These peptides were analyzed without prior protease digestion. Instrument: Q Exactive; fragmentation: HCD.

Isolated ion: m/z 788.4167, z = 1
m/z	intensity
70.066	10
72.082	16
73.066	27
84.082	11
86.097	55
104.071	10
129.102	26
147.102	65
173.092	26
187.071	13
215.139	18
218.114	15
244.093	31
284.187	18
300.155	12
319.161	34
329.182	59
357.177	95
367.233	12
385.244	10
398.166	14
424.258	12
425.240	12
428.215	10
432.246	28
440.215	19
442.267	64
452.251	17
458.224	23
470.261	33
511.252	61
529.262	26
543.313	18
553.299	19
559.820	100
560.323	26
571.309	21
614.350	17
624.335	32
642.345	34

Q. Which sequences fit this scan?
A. GEGLITAGA
Estimated confidence: 99%

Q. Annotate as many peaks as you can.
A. L/I immonium (86.097), b2 (187.071), y3 (218.114), b3 (244.093), int EGL (300.155), y4 (319.161), a4 (329.182), b4 (357.177), int GLIT (385.244), y5 (432.246), a5 (442.267), b5-H2O (452.251), b5 (470.261), a6 (543.313), b6-H2O (553.299), b6 (571.309), a7 (614.350), b7-H2O (624.335), b7 (642.345)